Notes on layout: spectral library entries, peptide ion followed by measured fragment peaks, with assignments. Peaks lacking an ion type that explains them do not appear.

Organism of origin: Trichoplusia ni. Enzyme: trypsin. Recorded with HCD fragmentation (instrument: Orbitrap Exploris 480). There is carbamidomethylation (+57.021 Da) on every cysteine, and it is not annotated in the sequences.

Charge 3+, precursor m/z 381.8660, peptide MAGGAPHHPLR
```text
129.067: 16 = internal AG
158.094: 6 = y1-NH3
175.091: 70 = a2
175.120: 55 = y1
186.089: 41 = internal AGG
203.086: 18 = b2
207.125: 23 = internal PH-CO
235.120: 53 = internal PH
257.127: 5 = internal AGGA
261.663: 7 = y4^2
275.128: 5 = internal HH
283.142: 5 = internal GGAP
330.193: 34 = y5^2
368.232: 6 = y3-NH3
372.181: 11 = internal PHH
378.719: 62 = y6^2
385.258: 100 = y3
414.238: 6 = y7^2
442.751: 10 = y8^2
462.748: 3 = y9-NH3^2
471.260: 51 = y9^2
505.291: 5 = y4-NH3
506.778: 36 = y10^2
522.318: 85 = y4
582.321: 6 = internal PHHPL
659.379: 29 = y5
756.432: 62 = y6
```
How sure: confident

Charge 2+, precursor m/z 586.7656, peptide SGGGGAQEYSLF
```text
120.082: 100 = imm(F)
136.077: 28 = imm(Y)
145.062: 6 = b2
166.087: 89 = y1
173.130: 23 = internal SL-CO
183.114: 7 = internal SL-H2O
200.104: 3 = internal AQ
201.125: 14 = internal SL
202.084: 3 = b3
257.128: 3 = internal GAQ
258.110: 10 = internal QE
259.107: 3 = b4
279.172: 15 = y2
298.118: 5 = b5-H2O
369.154: 12 = b6-H2O
386.170: 4 = internal GAQE
387.165: 10 = b6
421.174: 3 = internal QEY
497.215: 9 = b7-H2O
515.224: 11 = b7
626.258: 8 = b8-H2O
627.247: 6 = b8-NH3
644.271: 13 = b8
789.319: 4 = b9-H2O
807.337: 5 = b9
876.356: 9 = b10-H2O
894.360: 4 = b10
```
How sure: confident

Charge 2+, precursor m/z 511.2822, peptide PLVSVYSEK
```text
129.103: 10 = y1-H2O
130.087: 6 = y1-NH3
136.077: 7 = imm(Y)
147.114: 10 = y1
159.114: 2 = internal VS-CO
183.150: 100 = a2
185.166: 4 = internal LV-CO
187.109: 5 = internal VS
189.089: 1 = internal SE-CO
211.145: 57 = b2
213.161: 2 = internal LV
217.083: 2 = internal SE
233.093: 1 = internal YS-H2O
251.104: 2 = internal YS
258.146: 6 = y2-H2O
268.167: 7 = internal VSV-H2O
276.157: 6 = y2
282.184: 1 = internal LVS-H2O
286.178: 3 = internal VSV
300.193: 2 = internal LVS
310.214: 7 = b3
332.163: 1 = internal SVY-H2O
345.180: 2 = y3-H2O
350.174: 5 = internal SVY
362.137: 3 = internal YSE-H2O
363.190: 25 = y3
379.235: 6 = b4-H2O
380.147: 2 = internal YSE
397.247: 3 = b4
437.206: 2 = internal SVYS
449.243: 1 = internal VSVY
478.308: 2 = b5-H2O
479.215: 1 = internal VYSE
508.243: 3 = y4-H2O
526.254: 27 = y4
625.323: 10 = y5
694.346: 3 = y6-H2O
712.356: 40 = y6
793.412: 5 = y7-H2O
811.425: 69 = y7
906.504: 1 = y8-H2O
924.510: 32 = y8
```
How sure: confident

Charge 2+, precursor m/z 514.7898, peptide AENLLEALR
```text
158.094: 4 = y1-NH3
173.093: 58 = a2
175.120: 27 = y1
185.129: 3 = internal AL
200.141: 21 = internal NL-CO
201.088: 45 = b2
215.140: 3 = internal LE-CO
226.084: 3 = internal EN-H2O
228.136: 14 = internal NL
243.136: 5 = internal LE
244.094: 6 = internal EN
271.178: 6 = y2-NH3
287.138: 3 = a3
288.204: 5 = y2
314.174: 5 = internal LEA
315.132: 45 = b3
359.243: 31 = y3
400.221: 6 = a4
428.217: 7 = b4
470.275: 4 = y4-H2O
488.285: 56 = y4
601.371: 100 = y5
714.457: 31 = y6
811.475: 17 = y7-NH3
828.499: 76 = y7
940.517: 6 = y8-NH3
```
How sure: confident